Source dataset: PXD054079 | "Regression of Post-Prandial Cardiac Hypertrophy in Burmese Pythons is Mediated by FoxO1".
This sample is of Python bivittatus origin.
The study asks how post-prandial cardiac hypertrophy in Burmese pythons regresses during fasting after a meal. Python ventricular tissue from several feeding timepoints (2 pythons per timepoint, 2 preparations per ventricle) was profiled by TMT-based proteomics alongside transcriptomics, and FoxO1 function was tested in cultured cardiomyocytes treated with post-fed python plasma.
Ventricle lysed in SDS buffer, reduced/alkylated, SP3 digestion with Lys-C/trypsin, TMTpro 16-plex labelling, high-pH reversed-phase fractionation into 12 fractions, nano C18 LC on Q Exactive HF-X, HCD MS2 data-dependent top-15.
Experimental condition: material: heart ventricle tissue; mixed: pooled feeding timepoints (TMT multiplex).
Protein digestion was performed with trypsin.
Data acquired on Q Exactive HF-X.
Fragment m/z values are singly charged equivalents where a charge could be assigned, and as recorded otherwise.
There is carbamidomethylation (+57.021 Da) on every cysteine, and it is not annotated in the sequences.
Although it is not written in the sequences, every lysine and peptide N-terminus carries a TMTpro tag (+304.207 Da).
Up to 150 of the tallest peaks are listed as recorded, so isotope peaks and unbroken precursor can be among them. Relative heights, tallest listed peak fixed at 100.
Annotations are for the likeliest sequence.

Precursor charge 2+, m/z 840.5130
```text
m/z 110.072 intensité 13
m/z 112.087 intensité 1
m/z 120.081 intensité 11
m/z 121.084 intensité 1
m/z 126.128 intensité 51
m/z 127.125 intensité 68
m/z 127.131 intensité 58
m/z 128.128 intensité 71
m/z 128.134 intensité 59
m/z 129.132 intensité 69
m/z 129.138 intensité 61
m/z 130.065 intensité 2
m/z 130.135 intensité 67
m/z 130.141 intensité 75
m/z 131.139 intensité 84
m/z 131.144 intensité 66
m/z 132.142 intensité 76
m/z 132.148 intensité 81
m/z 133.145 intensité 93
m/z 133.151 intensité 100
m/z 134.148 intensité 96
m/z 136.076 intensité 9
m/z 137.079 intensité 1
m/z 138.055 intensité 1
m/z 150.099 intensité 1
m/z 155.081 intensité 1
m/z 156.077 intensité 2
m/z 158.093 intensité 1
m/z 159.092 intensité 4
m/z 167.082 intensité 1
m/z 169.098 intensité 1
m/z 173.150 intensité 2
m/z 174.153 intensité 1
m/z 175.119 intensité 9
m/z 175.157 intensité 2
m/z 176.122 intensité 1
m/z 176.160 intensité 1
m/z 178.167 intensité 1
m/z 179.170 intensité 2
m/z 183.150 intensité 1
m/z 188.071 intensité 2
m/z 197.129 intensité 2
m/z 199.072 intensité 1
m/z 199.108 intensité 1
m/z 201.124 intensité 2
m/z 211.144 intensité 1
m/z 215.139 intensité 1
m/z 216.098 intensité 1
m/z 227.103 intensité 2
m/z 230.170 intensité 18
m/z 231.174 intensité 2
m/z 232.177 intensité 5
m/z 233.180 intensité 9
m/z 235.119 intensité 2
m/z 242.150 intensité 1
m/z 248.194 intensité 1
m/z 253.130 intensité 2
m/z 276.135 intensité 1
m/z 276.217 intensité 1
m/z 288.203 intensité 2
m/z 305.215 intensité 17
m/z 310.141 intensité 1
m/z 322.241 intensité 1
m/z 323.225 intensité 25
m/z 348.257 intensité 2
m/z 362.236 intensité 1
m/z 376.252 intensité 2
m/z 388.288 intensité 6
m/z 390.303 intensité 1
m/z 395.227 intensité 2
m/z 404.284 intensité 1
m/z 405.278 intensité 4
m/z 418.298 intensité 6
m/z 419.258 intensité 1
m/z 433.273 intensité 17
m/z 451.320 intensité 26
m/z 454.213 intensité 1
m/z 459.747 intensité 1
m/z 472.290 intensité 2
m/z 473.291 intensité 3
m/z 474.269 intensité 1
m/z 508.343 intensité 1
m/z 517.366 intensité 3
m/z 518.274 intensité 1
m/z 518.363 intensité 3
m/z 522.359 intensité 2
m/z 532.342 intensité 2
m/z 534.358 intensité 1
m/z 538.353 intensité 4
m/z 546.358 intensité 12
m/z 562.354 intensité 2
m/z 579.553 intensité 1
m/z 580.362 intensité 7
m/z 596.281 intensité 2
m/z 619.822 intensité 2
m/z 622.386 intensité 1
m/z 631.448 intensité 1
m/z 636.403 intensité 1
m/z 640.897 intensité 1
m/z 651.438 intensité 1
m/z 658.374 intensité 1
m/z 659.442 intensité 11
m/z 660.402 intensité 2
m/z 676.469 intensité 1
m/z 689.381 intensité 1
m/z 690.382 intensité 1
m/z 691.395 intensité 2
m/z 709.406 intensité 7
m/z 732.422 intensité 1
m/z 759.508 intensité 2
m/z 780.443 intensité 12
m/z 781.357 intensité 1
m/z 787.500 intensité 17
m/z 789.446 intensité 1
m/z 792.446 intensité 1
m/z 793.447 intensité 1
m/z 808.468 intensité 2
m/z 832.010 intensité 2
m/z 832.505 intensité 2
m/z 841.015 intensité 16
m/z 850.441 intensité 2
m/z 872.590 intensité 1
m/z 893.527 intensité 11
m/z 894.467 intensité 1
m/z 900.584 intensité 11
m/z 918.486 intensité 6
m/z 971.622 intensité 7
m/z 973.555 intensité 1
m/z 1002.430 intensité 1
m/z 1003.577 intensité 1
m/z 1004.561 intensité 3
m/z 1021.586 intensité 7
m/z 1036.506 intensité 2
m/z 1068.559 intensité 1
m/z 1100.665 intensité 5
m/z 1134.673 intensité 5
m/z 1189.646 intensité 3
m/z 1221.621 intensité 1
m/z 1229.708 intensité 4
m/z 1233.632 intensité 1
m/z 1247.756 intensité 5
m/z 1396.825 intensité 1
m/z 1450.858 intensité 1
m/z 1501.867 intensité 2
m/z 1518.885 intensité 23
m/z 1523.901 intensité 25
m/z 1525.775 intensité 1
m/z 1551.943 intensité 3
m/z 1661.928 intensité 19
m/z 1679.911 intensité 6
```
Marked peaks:
126.128 reporter ion
127.125 reporter ion
127.131 reporter ion
128.128 reporter ion
128.134 reporter ion
129.132 reporter ion
129.138 reporter ion
130.135 reporter ion
130.141 reporter ion
131.139 reporter ion
131.144 reporter ion
132.142 reporter ion
132.148 reporter ion
133.145 reporter ion
133.151 reporter ion
134.148 reporter ion
305.215 whole tag
405.278 a1
433.273 b1
451.320 y1
518.363 a2
546.358 b2
562.354 y2-H2O
580.362 y2
631.448 a3
659.442 b3
691.395 y3-H2O
709.406 y3
759.508 a4
780.443 y4
787.500 b4
872.590 a5
893.527 y5
900.584 b5
971.622 b6
1003.577 y6-H2O
1004.561 y6-NH3
1021.586 y6
1100.665 b7
1134.673 y7
1229.708 b8
1247.756 y8
Putative IDs:
* QLLQLAEEK 0.99
Precursor mass error: -0.0 ppm
Cleavages seen: 8 of 8
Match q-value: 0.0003
Residues whose order the peaks leave open: none